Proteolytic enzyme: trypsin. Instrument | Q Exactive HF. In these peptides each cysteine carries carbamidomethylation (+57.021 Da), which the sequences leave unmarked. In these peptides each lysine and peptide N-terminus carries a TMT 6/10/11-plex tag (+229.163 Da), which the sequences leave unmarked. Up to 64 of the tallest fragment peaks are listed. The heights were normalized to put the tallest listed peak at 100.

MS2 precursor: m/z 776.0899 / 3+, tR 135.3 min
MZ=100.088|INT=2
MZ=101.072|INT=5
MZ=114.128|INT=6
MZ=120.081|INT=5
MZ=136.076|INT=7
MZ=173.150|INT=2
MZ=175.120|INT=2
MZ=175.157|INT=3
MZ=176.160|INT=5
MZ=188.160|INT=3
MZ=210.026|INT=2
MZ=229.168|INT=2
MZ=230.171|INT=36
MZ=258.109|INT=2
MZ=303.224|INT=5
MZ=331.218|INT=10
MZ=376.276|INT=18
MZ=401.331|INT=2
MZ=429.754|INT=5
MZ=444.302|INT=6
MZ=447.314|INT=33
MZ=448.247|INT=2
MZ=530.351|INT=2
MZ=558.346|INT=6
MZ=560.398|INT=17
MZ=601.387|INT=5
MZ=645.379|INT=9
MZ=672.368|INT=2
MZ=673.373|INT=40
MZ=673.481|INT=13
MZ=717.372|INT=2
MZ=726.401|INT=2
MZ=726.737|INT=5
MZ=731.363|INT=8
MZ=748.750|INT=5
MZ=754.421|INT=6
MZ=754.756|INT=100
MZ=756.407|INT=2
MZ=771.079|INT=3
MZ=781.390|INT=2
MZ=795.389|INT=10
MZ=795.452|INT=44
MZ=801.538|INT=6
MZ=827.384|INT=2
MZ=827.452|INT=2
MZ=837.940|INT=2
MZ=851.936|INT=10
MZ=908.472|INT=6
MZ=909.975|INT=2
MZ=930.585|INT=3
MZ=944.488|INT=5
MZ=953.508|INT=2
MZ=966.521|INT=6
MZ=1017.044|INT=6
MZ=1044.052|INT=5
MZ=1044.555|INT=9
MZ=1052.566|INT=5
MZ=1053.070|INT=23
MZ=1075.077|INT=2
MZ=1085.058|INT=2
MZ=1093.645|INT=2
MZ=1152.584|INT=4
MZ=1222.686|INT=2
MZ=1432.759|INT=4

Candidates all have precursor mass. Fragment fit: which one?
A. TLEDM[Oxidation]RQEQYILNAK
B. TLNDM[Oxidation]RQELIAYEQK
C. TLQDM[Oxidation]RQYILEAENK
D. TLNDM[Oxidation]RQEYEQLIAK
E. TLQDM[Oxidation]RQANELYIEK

Option D. b and y ions matched in the spectrum: 4 for A, 8 for B, 4 for C, 14 for D and 3 for E.

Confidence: confident
Interpreted peaks: 101.072 is Imm-Q, 136.076 is Imm-Y, 230.171 is tag ion, 303.224 is a1, 331.218 is b1, 376.276 is y1, 444.302 is b2, 447.314 is y2, 530.351 is a3, 558.346 is b3, 560.398 is y3, 645.379 is a4, 673.373 is b4, 673.481 is y4, 754.756 is precursor-64(3+), 756.407 is b5-64, 795.452 is y11-64(2+), 801.538 is y5, 827.384 is b11(2+), 827.452 is y11(2+), 930.585 is y6, 1093.645 is y7, 1222.686 is y8